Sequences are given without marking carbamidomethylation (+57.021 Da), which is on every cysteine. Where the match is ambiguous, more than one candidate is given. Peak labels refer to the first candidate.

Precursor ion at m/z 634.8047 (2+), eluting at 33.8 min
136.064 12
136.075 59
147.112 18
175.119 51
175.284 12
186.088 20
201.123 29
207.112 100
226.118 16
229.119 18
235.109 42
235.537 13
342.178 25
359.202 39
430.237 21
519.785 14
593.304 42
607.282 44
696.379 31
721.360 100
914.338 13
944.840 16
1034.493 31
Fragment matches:
ion	m/z
y1	175.119
y3	359.202
y4	430.237
y5	593.304
y7	721.360
y10	1034.493
b2	235.109
y3-NH3	342.178
a2	207.112
AN internal	186.088
immonium Y	136.075
Putative IDs: {"SFANQGAYAPSR": "99%"}
Mods: none
Molecular formula: C55H81N17O18
Calculated monoisotopic mass: 1267.5945 Da
Share of listed intensity explained: 69%
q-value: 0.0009
Residues the ladder does not order: S1-F2, A3-Q5, G6-A7, P10-S11

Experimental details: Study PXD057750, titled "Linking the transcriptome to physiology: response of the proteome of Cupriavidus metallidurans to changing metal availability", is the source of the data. Sample: Cupriavidus metallidurans CH34. Experimental condition: medium: Tris-buffered mineral salt medium with sodium gluconate. Protease used: trypsin. Which instrument and fragmentation? Orbitrap Exploris 480 and HCD.